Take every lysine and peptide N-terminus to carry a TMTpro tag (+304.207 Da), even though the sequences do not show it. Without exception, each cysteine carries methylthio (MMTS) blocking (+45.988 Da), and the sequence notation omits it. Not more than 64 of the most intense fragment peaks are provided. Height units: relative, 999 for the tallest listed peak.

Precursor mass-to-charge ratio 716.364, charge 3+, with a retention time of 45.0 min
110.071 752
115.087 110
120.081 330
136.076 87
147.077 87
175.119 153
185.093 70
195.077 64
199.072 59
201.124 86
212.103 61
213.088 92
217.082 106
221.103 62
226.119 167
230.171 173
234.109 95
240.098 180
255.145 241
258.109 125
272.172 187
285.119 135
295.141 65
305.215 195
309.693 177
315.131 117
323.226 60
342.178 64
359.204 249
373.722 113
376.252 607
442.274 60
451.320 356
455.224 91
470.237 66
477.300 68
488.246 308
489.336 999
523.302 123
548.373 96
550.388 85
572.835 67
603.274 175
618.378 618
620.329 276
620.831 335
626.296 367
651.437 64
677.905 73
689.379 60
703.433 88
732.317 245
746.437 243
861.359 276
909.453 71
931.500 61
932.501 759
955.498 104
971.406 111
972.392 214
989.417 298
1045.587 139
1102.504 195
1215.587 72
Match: AIEQADLLQEEDESPR (99%)
Modified residues: only the fixed ones
Calculated monoisotopic mass: 2146.0714 Da
Bonds covered: 14 of 15
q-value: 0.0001
Protein's organism: Homo sapiens
Order not shown by the fragments: A5-D6
Matched peaks: {"175.119": "y1", "272.172": "y2", "359.204": "y3", "488.246": "y4", "603.274": "y5", "732.317": "y6", "861.359": "y7", "989.417": "y8", "1102.504": "y9", "1215.587": "y10", "376.252": "b1", "489.336": "b2", "618.378": "b3", "746.437": "b4", "932.501": "b6", "1045.587": "b7", "255.145": "y2-NH3", "342.178": "y3-NH3", "470.237": "y4-H2O", "971.406": "y8-H2O", "972.392": "y8-NH3", "185.093": "int(SP)", "199.072": "int(ES-H2O)", "217.082": "int(ES)", "240.098": "int(EQ-H2O)", "258.109": "int(EQ)", "315.131": "int(QAD)", "305.215": "intact tag"}

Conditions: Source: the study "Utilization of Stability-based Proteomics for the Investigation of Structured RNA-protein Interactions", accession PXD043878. Sample: Homo sapiens. Recorded for this sample: strain: LNCaP; material: nuclear lysate. The protease here was trypsin. The spectra come from Orbitrap Exploris 480, and fragmentation was by HCD.